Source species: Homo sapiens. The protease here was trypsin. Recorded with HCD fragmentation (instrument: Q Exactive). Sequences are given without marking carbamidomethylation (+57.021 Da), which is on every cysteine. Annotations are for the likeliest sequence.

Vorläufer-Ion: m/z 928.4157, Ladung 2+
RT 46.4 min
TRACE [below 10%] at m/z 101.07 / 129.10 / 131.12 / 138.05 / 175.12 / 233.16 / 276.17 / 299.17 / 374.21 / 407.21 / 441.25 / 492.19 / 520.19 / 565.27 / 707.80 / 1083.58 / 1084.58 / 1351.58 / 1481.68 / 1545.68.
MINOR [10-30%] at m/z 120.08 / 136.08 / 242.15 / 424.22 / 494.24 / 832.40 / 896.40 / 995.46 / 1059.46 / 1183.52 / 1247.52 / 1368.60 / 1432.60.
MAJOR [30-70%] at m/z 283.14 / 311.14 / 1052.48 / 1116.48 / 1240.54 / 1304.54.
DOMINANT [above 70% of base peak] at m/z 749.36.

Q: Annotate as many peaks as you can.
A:
175.12 → y1
276.17 → y2
407.21 → y3
494.24 → y4
565.27 → y5
749.36 → y7
896.40 → y8
1059.46 → y9
1116.48 → y10
1247.52 → y11
1304.54 → y12
1432.60 → y13
1545.68 → y14
311.14 → b2
424.22 → b3
832.40 → y8-CH4SO
995.46 → y9-CH4SO
1052.48 → y10-CH4SO
1183.52 → y11-CH4SO
1240.54 → y12-CH4SO
1368.60 → y13-CH4SO
707.80 → y13-H2O 2+
1481.68 → y14-CH4SO
283.14 → a2
242.15 → internal LQ
299.17 → internal LQG
101.07 → immonium Q
120.08 → immonium F
136.08 → immonium Y

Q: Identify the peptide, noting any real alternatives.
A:
#1 YFLQGMGYM(ox)PSASMTR, 0.99

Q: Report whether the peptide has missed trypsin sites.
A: Missed cleavages: none.

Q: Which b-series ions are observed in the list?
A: b2 and b3.

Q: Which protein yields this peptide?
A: Isoform 2 of Protein NDRG4 (NDRG4, Q9ULP0-2), residues 281 to 296 (other genes whose proteins hold it: 5).